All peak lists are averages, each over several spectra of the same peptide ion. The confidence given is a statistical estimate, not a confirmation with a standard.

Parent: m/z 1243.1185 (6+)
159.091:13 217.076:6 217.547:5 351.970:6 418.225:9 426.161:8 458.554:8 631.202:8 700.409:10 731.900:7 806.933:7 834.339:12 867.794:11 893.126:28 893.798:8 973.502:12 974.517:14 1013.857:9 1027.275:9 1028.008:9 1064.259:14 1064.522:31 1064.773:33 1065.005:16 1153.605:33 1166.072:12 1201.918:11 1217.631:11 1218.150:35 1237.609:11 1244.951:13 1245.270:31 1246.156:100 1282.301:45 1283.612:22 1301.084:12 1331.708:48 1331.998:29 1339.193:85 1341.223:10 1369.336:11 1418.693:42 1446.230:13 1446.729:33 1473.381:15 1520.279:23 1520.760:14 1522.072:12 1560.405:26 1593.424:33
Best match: LTISKDTSKNQVVLKVTNMDPADTATYYC(+57.02)ARDMIFNFYFDVWGQGTTVTVSSASTKGPSVFPLAPSSK
Confidence in the match: 60%
Other possibilities: none of these, probability 40%
Assigned peaks:
1246.156  y(26)(2+)
1339.193  y(27)(2+)
1282.301  b(34)(3+)
1153.605  y(24)(2+)
1446.729  y(29)(2+) iso1
893.126  y(27)(3+)
159.091  imm(W)
1446.230  y(29)(2+)
1217.631  y(25)(2+)
1369.336  b(36)(3+)
1237.609  y(26)-17(2+)
418.225  y(4)
426.161  int(YFD)

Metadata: Peptide fragmentation: HCD.